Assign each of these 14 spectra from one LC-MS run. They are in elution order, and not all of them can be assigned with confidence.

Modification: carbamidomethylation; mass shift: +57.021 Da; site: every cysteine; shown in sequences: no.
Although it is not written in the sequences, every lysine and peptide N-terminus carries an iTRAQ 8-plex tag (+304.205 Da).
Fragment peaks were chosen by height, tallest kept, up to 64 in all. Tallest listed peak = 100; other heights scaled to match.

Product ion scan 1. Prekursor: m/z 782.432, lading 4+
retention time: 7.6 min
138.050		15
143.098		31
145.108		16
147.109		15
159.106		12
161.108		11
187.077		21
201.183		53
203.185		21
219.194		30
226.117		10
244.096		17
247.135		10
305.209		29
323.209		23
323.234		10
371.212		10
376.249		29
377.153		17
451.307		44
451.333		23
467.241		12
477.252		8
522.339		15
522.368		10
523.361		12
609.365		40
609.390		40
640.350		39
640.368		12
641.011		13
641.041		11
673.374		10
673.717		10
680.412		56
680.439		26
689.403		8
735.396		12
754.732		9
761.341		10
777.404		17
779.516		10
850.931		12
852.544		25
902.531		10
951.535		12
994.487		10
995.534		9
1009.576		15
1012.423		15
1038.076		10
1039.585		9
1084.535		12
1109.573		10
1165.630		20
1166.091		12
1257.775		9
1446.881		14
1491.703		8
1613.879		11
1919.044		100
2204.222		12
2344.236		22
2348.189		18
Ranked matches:
1) AVKPRPGGSETDDVGEGSVASAK - 90%
Elemental formula: C112[13C]21H224N37[15N]3O45; Calculated monoisotopic mass: 3125.7085 Da; Organism: Arachis hypogaea
Assignments: 1919.044 (b13); 680.412 (y4); 609.390 (y3); 640.350 (b13+++); 376.249 (b1); 1165.630 (b18-H2O++); 2348.189 (b18); 1009.576 (b14++); 1166.091 (b18-NH3++); 735.396 (b16+++); 673.374 (b14+++); 1038.076 (b15++)

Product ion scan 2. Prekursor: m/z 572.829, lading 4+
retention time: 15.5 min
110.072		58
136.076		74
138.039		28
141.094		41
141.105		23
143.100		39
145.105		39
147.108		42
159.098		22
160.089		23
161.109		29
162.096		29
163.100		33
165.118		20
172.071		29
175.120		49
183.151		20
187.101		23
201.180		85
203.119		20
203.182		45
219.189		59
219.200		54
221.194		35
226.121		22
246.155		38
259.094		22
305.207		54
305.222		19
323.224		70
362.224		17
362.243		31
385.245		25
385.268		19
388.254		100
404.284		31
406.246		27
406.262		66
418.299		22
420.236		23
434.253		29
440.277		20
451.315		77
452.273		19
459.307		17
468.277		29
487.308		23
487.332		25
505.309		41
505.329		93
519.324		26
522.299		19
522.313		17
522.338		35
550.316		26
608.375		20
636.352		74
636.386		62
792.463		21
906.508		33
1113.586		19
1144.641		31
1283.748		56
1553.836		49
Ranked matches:
1) LQSESVQLHPEREK - 50%
Assignments: 451.315 (y1); 110.072 (Imm-H); 246.155 (y3+++); 1144.641 (p++); 550.316 (y6++); 418.299 (b1)

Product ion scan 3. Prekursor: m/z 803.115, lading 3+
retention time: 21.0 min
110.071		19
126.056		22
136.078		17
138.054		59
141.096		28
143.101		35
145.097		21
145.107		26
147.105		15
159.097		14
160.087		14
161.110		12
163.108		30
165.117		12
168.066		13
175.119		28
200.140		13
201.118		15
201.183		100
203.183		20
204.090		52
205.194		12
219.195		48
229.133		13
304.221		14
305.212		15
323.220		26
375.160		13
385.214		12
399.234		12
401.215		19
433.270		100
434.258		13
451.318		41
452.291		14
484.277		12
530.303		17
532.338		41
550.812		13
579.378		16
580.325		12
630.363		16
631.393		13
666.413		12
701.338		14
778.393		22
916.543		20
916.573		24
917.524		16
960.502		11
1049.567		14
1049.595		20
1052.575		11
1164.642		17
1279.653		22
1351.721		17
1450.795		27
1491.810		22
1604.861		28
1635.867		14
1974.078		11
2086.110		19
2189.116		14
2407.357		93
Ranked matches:
1) QVVGLDLVDDESKPER - 99%
Elemental formula: C90[13C]14H175N27[15N]2O35; Calculated monoisotopic mass: 2406.3216 Da
Assignments: 433.270 (b1); 532.338 (b2); 175.119 (y1); 1279.653 (y8); 1491.810 (y10); 1049.595 (y6); 916.543 (b6); 401.215 (y3); 305.212 (tag ion); 1052.575 (b14++)

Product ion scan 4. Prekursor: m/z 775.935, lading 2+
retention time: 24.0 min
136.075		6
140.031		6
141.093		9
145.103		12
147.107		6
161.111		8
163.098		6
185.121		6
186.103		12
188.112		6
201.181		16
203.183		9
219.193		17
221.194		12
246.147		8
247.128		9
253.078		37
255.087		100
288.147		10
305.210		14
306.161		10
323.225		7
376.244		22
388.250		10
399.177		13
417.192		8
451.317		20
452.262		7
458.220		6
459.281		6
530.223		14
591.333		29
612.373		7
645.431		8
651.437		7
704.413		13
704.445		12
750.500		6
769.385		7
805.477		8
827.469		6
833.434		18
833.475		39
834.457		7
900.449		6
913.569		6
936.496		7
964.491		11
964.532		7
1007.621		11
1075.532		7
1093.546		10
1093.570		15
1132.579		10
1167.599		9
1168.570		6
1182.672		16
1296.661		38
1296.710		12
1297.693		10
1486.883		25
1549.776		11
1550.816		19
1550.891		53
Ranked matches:
1) M[+15.9949]WYVLSK - 90%
Elemental formula: C59[13C]14H115N15[15N]2O17S; Calculated monoisotopic mass: 1549.8788 Da
Assignments: 1550.891 (p); 451.317 (y1); 305.210 (tag ion); 651.437 (y3); 900.449 (b4); 750.500 (y4); 913.569 (y5); 136.075 (Imm-Y)

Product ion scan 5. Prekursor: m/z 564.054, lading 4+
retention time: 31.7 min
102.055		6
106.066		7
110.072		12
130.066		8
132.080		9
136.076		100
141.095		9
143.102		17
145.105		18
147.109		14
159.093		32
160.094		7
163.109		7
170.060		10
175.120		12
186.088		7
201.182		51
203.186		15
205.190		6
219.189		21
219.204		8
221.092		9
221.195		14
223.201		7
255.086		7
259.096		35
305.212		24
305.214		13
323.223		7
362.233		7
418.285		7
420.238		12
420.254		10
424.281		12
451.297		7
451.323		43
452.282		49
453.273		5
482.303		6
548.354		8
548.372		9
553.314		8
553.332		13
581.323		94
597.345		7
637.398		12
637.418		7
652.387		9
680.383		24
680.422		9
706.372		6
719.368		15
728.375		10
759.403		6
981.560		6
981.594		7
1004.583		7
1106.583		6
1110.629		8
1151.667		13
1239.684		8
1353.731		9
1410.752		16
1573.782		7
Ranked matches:
1) FEVYGSDFGWGRPK - 99%
Elemental formula: C92[13C]14H153N25[15N]2O27; Calculated monoisotopic mass: 2252.1840 Da
Assignments: 136.076 (Imm-Y); 581.323 (b2); 452.282 (b1); 451.323 (y1); 159.093 (Imm-W); 680.383 (b3); 1410.752 (y10); 1151.667 (y7); 305.214 (tag ion); 553.332 (a2); 424.281 (a1); 652.387 (a3); 221.092 (internal YG); 1353.731 (y9); 548.372 (y2); 1573.782 (y11); 1004.583 (y6); 102.055 (Imm-E)

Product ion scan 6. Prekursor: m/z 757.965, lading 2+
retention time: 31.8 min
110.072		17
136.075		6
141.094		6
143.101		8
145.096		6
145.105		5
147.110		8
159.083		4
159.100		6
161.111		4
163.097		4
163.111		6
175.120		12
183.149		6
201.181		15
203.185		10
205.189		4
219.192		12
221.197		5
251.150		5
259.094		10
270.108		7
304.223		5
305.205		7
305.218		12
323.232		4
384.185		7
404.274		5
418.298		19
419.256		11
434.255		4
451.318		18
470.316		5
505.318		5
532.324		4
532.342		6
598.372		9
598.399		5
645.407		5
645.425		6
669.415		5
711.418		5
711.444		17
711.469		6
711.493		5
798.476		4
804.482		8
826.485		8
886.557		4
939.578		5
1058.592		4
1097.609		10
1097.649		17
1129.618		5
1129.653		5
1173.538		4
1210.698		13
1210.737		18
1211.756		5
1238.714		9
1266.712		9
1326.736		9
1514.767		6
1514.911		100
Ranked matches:
1) ISALDIGAPVVR - 99%
Elemental formula: C61[13C]7H119N18[15N]O19; Calculated monoisotopic mass: 1513.9135 Da
Assignments: 418.298 (b1); 711.444 (y7); 1097.649 (y11); 175.120 (y1); 305.218 (tag ion); 598.372 (y6); 804.482 (b5); 826.485 (y8); 470.316 (y4); 939.578 (y9)

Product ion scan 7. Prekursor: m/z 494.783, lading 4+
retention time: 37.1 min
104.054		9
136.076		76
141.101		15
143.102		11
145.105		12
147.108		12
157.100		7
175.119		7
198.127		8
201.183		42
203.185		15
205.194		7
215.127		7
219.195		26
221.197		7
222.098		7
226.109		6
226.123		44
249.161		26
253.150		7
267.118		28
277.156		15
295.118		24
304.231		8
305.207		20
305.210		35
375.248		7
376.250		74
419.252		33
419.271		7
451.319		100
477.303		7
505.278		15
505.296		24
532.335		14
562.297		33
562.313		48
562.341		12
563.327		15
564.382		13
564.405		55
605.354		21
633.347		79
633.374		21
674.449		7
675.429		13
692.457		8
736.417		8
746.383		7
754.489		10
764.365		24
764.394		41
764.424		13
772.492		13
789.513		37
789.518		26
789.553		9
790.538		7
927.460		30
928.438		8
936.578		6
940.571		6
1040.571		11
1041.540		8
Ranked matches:
1) AEGAMYLFPQIK - 99%
Elemental formula: C78[13C]14H146N20[15N]2O23S; Calculated monoisotopic mass: 1975.1062 Da
Assignments: 451.319 (y1); 633.347 (b4); 136.076 (Imm-Y); 376.250 (b1); 564.405 (y2); 562.313 (b3); 764.394 (b5); 789.513 (y4); 305.210 (tag ion); 927.460 (b6); 249.161 (internal YL-CO); 505.296 (b2); 605.354 (a4); 277.156 (internal YL); 772.492 (y4-NH3); 675.429 (y3-NH3); 104.054 (Imm-M); 736.417 (y10++); 692.457 (y3); 674.449 (y3-H2O); 477.303 (a2); 746.383 (b5-H2O); 936.578 (y5)

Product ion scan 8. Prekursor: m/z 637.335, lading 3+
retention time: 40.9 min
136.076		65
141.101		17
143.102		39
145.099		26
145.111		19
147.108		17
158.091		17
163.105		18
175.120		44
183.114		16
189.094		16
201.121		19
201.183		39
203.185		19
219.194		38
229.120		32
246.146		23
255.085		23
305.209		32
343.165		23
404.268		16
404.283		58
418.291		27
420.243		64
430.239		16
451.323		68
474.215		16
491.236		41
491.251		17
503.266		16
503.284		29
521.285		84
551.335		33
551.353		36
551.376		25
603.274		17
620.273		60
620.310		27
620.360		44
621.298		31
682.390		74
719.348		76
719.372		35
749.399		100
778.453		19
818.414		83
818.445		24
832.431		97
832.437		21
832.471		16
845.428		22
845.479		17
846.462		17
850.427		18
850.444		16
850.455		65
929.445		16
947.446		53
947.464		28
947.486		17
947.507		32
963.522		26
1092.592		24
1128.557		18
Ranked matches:
1) DTVETIEVVENMAR - 99%
Elemental formula: C73[13C]7H136N21[15N]O29S; Calculated monoisotopic mass: 1908.9769 Da; Organism: Arachis hypogaea
Assignments: 749.399 (b4); 521.285 (b2); 818.414 (y7); 719.348 (y6); 420.243 (b1); 620.273 (y5); 620.360 (b3); 175.120 (y1); 491.236 (y4); 305.209 (tag ion); 503.284 (b2-H2O); 947.464 (y8); 963.522 (b6); 1092.592 (b7); 832.437 (b5-H2O); 158.091 (y1-NH3); 474.215 (y4-NH3); 929.445 (y8-H2O); 850.444 (b5)

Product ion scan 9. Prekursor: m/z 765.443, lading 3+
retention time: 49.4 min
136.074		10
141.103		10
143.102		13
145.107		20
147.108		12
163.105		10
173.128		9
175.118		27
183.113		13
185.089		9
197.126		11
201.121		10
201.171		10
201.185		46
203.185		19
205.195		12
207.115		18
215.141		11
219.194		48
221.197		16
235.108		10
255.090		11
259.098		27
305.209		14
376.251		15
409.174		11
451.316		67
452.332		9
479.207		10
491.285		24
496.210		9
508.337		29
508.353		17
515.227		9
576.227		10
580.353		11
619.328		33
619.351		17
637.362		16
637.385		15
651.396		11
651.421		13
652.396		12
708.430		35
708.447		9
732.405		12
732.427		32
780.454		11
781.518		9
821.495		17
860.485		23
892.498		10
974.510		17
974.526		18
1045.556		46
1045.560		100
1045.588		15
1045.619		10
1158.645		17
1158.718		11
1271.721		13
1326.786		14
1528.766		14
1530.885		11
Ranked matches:
1) ADQIQNAILTTIAEGK - 99%
Elemental formula: C86[13C]14H172N26[15N]2O32; Calculated monoisotopic mass: 2293.3103 Da; Organism: Arachis hypogaea
Assignments: 451.316 (y1); 1045.556 (b7); 708.430 (y4); 619.328 (b3); 732.427 (b4); 508.337 (y2); 491.285 (b2); 860.485 (b5); 974.526 (b6); 821.495 (y5); 1158.645 (b8); 637.385 (y3); 376.251 (b1); 1271.721 (b9); 652.396 (y10-NH3++)

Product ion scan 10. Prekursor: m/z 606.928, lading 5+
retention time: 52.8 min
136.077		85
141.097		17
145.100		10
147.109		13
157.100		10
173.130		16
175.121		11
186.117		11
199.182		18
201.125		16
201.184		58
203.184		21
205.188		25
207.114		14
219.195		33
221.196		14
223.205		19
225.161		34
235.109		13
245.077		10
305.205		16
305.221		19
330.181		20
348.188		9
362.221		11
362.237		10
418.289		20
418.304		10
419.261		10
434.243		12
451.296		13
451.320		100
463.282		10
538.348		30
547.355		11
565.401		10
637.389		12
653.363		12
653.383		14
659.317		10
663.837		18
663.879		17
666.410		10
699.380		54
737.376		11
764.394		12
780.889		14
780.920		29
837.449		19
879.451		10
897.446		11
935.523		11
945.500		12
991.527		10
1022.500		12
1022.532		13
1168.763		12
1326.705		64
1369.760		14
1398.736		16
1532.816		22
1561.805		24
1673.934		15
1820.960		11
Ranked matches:
1) GTPMRPGPIDAYLFSLIDEDSK - 99%
Elemental formula: C122[13C]14H216N32[15N]2O41S; Calculated monoisotopic mass: 3029.5993 Da
Assignments: 451.320 (y1); 136.077 (Imm-Y); 1326.705 (b10); 699.380 (b11++); 538.348 (y2); 780.920 (b12++); 837.449 (b13++); 653.383 (y3); 945.500 (b15-H2O++); 764.394 (y4-H2O); 897.446 (y5); 1820.960 (b14); 463.282 (b2); 362.237 (b1); 879.451 (y5-H2O)

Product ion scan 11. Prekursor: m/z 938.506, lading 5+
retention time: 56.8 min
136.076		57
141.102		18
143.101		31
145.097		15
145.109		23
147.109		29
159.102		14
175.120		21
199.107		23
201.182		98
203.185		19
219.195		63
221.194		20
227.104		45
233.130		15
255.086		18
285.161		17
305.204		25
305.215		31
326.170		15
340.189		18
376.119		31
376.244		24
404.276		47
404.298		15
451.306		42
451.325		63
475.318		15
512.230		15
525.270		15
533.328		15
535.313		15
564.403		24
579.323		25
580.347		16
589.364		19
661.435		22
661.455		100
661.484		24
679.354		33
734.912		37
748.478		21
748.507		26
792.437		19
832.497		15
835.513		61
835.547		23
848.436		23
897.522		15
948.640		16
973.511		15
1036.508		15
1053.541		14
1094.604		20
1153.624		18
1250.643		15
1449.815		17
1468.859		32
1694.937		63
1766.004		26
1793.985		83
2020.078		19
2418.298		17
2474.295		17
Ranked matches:
1) VANSGDTSKPEVPELDGLGYMEDVSGSLGNLLSSPLK - 90%
Elemental formula: C183[13C]21H335N50[15N]3O69S; Calculated monoisotopic mass: 4687.4670 Da
Assignments: 661.455 (y3); 1793.985 (b12); 1694.937 (b11); 451.325 (y1); 835.513 (y5); 136.076 (Imm-Y); 404.276 (b1); 734.912 (b9++); 376.119 (internal MED); 564.403 (y2); 848.436 (b6); 748.478 (y4); 589.364 (b3); 2020.078 (b14); 340.189 (internal PEL); 2418.298 (b18); 326.170 (internal PEV); 475.318 (b2); 1036.508 (b8)

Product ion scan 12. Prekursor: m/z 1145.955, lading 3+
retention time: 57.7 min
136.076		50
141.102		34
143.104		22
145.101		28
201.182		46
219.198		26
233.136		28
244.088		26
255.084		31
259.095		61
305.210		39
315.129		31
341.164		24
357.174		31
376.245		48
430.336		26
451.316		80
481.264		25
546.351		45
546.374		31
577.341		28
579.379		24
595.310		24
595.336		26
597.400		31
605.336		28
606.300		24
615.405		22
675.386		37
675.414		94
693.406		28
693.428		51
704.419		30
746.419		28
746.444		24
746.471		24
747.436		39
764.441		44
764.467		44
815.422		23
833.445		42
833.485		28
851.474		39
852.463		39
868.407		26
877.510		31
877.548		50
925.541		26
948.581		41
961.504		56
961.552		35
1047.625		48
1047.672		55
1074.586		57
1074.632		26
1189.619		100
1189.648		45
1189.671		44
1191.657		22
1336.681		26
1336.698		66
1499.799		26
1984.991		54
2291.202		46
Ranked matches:
1) AGLEASQIDFYEINEAFSVVALANQK - 99%
Elemental formula: C141[13C]14H243N37[15N]2O48; Calculated monoisotopic mass: 3434.8183 Da; Organism: Arachis hypogaea
Assignments: 675.414 (y3-H2O); 451.316 (y1); 1336.698 (b10); 1984.991 (b15); 693.428 (y3); 877.548 (y5); 136.076 (Imm-Y); 376.245 (b1); 546.351 (b3); 1189.648 (b9); 764.467 (y4); 948.581 (y6); 747.436 (y4-NH3); 675.386 (b4); 315.129 (internal NEA); 746.444 (b5); 579.379 (y2)

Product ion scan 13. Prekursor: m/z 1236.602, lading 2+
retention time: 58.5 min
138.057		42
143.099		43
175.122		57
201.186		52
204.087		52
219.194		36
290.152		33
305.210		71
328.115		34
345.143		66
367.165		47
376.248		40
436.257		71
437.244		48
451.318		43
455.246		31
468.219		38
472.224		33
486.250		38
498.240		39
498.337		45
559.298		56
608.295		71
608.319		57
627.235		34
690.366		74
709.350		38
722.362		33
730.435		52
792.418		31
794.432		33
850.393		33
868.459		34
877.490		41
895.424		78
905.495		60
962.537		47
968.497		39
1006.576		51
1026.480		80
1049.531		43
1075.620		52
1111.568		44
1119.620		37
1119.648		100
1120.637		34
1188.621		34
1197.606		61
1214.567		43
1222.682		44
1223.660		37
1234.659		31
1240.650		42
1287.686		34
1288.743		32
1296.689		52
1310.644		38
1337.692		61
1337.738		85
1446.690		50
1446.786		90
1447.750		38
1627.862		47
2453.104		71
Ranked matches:
1) MGDTWMPDDIFEMTPLIR - 99%
Elemental formula: C103[13C]7H170N25[15N]O32S3; Calculated monoisotopic mass: 2471.1842 Da; Organism: Arachis hypogaea
Assignments: 1026.480 (b6); 895.424 (b5); 436.257 (b1); 608.295 (b3); 175.122 (y1); 730.435 (y6); 498.337 (y4); 709.350 (b4); 1119.620 (y9); 1234.659 (y10)

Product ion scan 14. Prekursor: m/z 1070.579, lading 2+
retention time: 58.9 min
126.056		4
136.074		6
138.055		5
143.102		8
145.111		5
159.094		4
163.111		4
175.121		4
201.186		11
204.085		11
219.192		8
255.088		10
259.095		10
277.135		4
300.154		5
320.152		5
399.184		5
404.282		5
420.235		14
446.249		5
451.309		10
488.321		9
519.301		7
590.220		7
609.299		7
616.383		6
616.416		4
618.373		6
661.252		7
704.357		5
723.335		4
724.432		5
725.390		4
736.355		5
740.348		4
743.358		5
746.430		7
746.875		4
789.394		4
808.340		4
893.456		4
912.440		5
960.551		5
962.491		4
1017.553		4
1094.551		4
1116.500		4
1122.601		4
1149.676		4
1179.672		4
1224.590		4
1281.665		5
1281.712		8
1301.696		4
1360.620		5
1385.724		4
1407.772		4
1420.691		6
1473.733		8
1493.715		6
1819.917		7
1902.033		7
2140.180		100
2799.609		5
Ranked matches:
1) DVVQITYTEAIDLLSR - 90%
Elemental formula: C88[13C]7H158N23[15N]O31; Calculated monoisotopic mass: 2139.1730 Da; Organism: Arachis hypogaea
Assignments: 2140.180 (p); 420.235 (b1); 488.321 (y4); 519.301 (b2); 746.430 (b4); 618.373 (b3); 136.074 (Imm-Y); 1281.665 (y11); 960.551 (b6); 175.121 (y1); 1017.553 (y9)

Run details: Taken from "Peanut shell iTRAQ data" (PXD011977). The sample is from Arachis hypogaea. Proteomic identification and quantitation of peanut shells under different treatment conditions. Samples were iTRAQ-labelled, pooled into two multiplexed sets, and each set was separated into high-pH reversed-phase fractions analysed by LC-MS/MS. Proteins were digested with trypsin. The mass spectrometer used for acquisition was TripleTOF 5600.